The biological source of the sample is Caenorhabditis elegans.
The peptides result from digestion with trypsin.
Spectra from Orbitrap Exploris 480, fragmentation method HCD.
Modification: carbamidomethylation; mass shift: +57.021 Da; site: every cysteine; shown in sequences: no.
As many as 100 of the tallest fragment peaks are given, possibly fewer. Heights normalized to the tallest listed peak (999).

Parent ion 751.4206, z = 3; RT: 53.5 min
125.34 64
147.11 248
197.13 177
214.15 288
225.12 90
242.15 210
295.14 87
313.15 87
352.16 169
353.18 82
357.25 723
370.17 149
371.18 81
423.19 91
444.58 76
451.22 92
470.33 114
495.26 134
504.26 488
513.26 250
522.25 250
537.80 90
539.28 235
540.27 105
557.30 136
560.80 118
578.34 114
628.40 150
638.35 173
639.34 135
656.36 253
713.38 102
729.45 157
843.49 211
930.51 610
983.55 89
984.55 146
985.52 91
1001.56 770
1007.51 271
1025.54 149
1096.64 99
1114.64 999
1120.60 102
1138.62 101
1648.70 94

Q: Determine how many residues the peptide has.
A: The peptide is 22 residues long.

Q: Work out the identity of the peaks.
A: 1114.64 is y_11 | 1001.56 is y_10 | 357.25 is y_3 | 930.51 is y_9 | 214.15 is a_2 | 1007.51 is b_10-H2O | 656.36 is b_6 | 147.11 is y_1 | 539.28 is b_5-H2O | 843.49 is y_8 | 242.15 is b_2 | 638.35 is b_6-H2O | 729.45 is y_7 | 628.40 is y_6 | 1025.54 is b_10 | 370.17 is internal GPNT | 984.55 is y_10-NH3 | 557.30 is b_5 | 639.34 is b_6-NH3 | 470.33 is y_4 | 540.27 is b_5-NH3 | 1120.60 is b_11-H2O | 713.38 is b_7 | 1138.62 is b_11 | 1096.64 is y_11-H2O | 225.12 is b_2-NH3 | 983.55 is y_10-H2O | 313.15 is internal PNT | 295.14 is internal PNT-H2O | 353.18 is b_3-H2O

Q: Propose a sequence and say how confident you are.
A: QIESVVGPNTIIASNTSALPIK
Certainty: high
Other possibilities: -

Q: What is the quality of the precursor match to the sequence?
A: The calculated m/z comes out at 751.4214, for an error of -1.1 ppm.

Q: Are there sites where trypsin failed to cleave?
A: Zero.